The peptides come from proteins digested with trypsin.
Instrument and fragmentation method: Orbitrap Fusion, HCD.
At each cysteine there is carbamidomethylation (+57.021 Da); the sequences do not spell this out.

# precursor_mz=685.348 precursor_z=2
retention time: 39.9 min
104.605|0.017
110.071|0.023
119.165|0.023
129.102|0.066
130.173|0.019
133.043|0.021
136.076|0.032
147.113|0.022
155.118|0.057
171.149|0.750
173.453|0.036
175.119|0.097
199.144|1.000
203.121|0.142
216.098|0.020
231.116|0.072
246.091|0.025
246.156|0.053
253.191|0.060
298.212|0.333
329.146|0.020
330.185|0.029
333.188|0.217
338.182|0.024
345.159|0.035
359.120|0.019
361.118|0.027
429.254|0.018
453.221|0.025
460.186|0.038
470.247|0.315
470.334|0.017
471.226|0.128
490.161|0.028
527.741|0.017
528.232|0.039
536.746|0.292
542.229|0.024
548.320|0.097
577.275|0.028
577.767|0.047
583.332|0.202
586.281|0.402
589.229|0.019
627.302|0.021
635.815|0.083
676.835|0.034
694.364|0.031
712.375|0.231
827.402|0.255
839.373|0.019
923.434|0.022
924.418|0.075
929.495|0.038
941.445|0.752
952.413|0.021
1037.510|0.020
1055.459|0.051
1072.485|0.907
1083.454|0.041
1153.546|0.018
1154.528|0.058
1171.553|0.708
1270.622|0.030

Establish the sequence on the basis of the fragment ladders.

Precursor neutral mass is 1368.681 Da (m/z 685.348, charge state 2+).

Beginning at water plus a proton (19.018), read the y ions from the C-terminus:
y1 175.119: +156.101 = R
y2 246.156: +71.037 = A
y3 333.188: +87.032 = S
y4 470.247: +137.059 = H
y5 583.332: +113.085 = L/I
y6 712.375: +129.043 = E
y7 827.402: +115.027 = D
y8 941.445: +114.043 = N
y9 1072.485: +131.040 = M
y10 1171.553: +99.068 = V
y11 1270.622: +99.069 = V
The whole peptide (MH+) lies 99.07 above the last y ion, matching V

Reading from the N-terminal end, the b series starts at a proton (1.007):
b2 199.144: +198.137 = perhaps V + V
b3 298.212: +99.068 = V
b4 429.254: +131.042 = M
b? 1037.510: +608.256 = an unresolved gap
What remains between the final b ion and the whole peptide (MH+, less water)? 314.17 = maybe K + W; order not shown

Match = VVVMNDEIHSAR, mass (calc.) = 1368.682 Da. The steps do not tell L from I, so the letters chosen there are not shown by the ladders.

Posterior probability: 0.99
Ions assigned: y1 +R = 175.119, y2 +A = 246.156, y3 +S = 333.188, y4 +H = 470.247, y5 +I = 583.332, y6 +E = 712.375, y7 +D = 827.402, y8 +N = 941.445, y8^2 = 471.226, y9 +M = 1072.485, y9^2 = 536.746, y10 +V = 1171.553, y10^2 = 586.281, y11 +V = 1270.622, y11^2 = 635.815, b2 +VV = 199.144, b3 +V = 298.212, b4 +M = 429.254, b9 = 1037.510, y4-17 = 453.221, y6-18 = 694.364, y8-18 = 923.434, y8-17 = 924.418, y9-17 = 1055.459, y9-18^2 = 527.741, y9-17^2 = 528.232, y10-18 = 1153.546, y10-17 = 1154.528, y10-18^2 = 577.275, y10-17^2 = 577.767, y11-17^2 = 627.302, a2 = 171.149, precursor-17^2 = 676.835, internal VM-28 = 203.121, internal VM = 231.116, internal MN = 246.091, internal VVM = 330.185, internal IHS = 338.182, internal VMN = 345.159, internal NDE = 359.120, internal MND = 361.118, internal VMND = 460.186, internal MNDE = 490.161, immonium H = 110.071